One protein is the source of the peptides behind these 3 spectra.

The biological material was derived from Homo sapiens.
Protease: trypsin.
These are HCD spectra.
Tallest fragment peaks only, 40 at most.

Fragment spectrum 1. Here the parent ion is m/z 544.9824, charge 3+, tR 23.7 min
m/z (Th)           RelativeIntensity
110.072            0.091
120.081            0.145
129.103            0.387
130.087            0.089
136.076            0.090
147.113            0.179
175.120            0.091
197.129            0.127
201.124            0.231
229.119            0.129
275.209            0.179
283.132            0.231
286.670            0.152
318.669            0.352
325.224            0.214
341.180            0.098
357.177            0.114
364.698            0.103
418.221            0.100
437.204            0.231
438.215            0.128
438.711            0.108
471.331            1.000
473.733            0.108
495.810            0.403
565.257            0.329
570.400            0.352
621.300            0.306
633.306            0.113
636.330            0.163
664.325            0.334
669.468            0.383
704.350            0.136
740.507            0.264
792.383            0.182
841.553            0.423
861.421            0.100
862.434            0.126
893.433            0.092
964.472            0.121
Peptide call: FRNM(ox)VQTAVVPVKK [secure, 99%]
Explained peaks:
- 120.081: Imm-F
- 129.103: y1-H2O
- 130.087: y1-NH3
- 147.113: y1
- 197.129: int VP
- 275.209: y2
- 283.132: b4 2+
- 325.224: int PVK
- 418.221: b3
- 438.215: b7-H2O 2+
- 438.711: b7-NH3 2+
- 471.331: y4
- 473.733: b8-H2O 2+
- 565.257: b4
- 570.400: y5
- 636.330: a5
- 664.325: b5
- 669.468: y6
- 740.507: y7
- 792.383: b6
- 841.553: y8
- 893.433: b7
- 964.472: b8

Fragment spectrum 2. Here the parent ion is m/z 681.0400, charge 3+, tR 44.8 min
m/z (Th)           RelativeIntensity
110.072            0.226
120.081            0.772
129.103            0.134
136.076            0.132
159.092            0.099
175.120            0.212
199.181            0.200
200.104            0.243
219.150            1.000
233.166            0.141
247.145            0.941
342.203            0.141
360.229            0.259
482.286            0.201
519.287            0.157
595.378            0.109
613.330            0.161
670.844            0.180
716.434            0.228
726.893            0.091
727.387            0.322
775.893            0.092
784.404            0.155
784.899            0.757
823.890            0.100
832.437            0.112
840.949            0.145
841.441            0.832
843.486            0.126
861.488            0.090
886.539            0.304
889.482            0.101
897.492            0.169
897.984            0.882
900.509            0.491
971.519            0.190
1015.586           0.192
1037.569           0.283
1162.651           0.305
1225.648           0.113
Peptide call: VFLIDLN(deam)STHGTFLGHIR [probable, 85%]
Explained peaks:
- 110.072: Imm-H
- 120.081: Imm-F
- 175.120: y1
- 219.150: a2
- 247.145: b2
- 342.203: int LID
- 360.229: b3
- 482.286: y4
- 519.287: y9 2+
- 613.330: y11 2+
- 670.844: y12 2+
- 727.387: y13 2+
- 775.893: y14-H2O 2+
- 784.899: y14 2+
- 832.437: y15-H2O 2+
- 841.441: y15 2+
- 843.486: y7
- 897.984: y16 2+
- 900.509: y8
- 971.519: y17 2+
- 1037.569: y9
- 1225.648: y11

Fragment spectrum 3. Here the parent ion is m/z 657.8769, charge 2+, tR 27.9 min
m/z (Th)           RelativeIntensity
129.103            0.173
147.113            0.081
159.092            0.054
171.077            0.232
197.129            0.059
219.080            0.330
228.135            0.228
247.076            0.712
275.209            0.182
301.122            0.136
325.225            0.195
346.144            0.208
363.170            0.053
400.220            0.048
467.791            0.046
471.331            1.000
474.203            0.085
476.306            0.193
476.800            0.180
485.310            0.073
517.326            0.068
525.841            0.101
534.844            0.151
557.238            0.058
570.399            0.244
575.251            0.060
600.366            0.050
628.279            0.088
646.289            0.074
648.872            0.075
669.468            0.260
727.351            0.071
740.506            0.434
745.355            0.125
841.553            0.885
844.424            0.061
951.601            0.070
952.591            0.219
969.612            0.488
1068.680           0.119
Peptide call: N(deam)MVQTAVVPVKK [secure, 99%]
Explained peaks:
- 129.103: y1-H2O
- 147.113: y1
- 197.129: int VP
- 219.080: a2
- 228.135: int VQ
- 247.076: b2
- 275.209: y2
- 325.225: int PVK
- 346.144: b3
- 400.220: int VQTA
- 471.331: y4
- 474.203: b4
- 476.306: y9-H2O 2+
- 476.800: y9-NH3 2+
- 485.310: y9 2+
- 525.841: y10-H2O 2+
- 534.844: y10 2+
- 557.238: b5-H2O
- 570.399: y5
- 575.251: b5
- 600.366: y11 2+
- 628.279: b6-H2O
- 646.289: b6
- 648.872: prec-H2O 2+
- 669.468: y6
- 727.351: b7-H2O
- 740.506: y7
- 745.355: b7
- 841.553: y8
- 844.424: b8
- 951.601: y9-H2O
- 952.591: y9-NH3
- 969.612: y9
- 1068.680: y10

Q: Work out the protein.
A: Nuclear inhibitor of protein phosphatase 1 (PPP1R8, Q12972).

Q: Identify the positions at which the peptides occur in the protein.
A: VFLIDLNSTHGTFLGHIR (83-100), FRNMVQTAVVPVKK (222-235), NMVQTAVVPVKK (224-235).

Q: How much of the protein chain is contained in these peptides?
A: Sequence coverage: 32/351 residues, 9%.